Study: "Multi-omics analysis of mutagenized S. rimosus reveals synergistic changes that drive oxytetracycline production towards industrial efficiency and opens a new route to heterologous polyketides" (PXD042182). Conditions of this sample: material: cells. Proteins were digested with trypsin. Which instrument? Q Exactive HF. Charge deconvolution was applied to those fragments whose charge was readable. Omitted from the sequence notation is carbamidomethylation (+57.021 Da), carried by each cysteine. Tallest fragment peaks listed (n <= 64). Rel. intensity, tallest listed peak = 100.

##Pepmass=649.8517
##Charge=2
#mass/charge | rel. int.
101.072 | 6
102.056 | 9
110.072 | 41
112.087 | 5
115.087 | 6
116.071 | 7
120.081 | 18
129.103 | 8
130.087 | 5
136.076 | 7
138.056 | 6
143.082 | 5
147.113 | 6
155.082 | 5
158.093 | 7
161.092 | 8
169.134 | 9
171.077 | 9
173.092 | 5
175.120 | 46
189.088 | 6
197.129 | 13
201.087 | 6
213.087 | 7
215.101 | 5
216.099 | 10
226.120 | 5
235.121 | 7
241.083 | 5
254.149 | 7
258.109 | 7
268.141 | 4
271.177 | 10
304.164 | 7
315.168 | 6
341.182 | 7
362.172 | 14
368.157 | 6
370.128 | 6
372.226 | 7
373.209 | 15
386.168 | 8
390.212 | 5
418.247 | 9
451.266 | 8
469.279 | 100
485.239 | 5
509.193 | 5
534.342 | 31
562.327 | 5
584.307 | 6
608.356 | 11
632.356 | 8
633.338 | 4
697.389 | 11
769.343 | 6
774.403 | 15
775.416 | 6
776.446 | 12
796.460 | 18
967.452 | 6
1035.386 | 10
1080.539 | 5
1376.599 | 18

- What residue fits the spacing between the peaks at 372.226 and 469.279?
  Measured gap 97.053 versus residue mass 97.053: a match to proline (P).

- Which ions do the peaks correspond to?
  129.103: y1-H2O; 130.087: y1-NH3; 147.113: y1; 161.092: a2; 171.077: b2-H2O; 189.088: b2; 216.099: internal SGA; 226.120: internal PGA; 258.109: b3-H2O; 315.168: internal SGAV; 372.226: y4; 386.168: b5-H2O; 469.279: y5; 485.239: b6-H2O; 584.307: y6; 697.389: y7; 796.460: y8

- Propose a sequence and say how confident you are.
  {"STSGAVVLDPPGAK": "99%"}

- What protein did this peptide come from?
  Prolyl endopeptidase (SRIMR7_18080, A0ABY3Z171), residues 344 to 357.

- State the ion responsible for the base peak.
  m/z 469.279, ion y5, the last 5 residues (PPGAK), charge 1+.

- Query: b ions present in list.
  b2.